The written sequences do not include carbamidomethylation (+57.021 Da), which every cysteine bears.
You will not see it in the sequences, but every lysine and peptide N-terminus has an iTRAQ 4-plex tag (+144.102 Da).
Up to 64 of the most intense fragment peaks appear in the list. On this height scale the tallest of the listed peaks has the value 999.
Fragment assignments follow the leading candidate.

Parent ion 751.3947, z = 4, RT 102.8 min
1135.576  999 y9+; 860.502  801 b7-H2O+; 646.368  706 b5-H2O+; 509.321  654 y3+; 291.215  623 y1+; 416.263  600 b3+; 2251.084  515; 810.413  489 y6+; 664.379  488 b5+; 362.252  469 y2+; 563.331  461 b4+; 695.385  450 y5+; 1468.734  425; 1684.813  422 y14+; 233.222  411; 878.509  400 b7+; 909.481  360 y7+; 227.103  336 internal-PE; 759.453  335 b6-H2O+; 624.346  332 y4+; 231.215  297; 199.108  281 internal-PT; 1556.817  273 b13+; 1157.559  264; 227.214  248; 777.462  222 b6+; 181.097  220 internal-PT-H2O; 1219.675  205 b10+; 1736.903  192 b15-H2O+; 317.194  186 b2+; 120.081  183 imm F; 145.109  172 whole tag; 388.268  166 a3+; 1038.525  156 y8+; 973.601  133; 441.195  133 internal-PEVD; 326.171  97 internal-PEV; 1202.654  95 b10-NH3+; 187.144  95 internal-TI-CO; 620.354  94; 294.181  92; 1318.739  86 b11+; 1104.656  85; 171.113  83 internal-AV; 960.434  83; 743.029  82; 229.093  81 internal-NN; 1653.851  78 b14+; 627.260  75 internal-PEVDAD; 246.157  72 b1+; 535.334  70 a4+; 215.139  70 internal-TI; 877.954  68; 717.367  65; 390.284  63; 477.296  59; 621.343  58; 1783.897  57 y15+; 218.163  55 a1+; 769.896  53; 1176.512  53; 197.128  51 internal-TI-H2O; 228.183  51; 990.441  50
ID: TAVFTITLNNVSEPTLPEVDADFAK + a sodium ion in place of a proton (+21.982 Da) (site open)
Confidence in the match: 0.90
Protein match: Trigger factor (tig, Q5F915) | Neutral mass: 3001.550 Da

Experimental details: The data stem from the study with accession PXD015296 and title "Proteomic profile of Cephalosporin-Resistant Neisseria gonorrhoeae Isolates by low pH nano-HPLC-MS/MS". Species of origin: Neisseria gonorrhoeae. Cells grown 20 h on GC agar, lysed in urea/SDS with sonication, reduced, alkylated, acetone-precipitated, trypsin-digested, iTRAQ 4plex labelled and pooled; high-pH RP fractionation into 12 fractions; nano-LC C18 on Q Exactive. The digestion used trypsin. Measured on Q Exactive.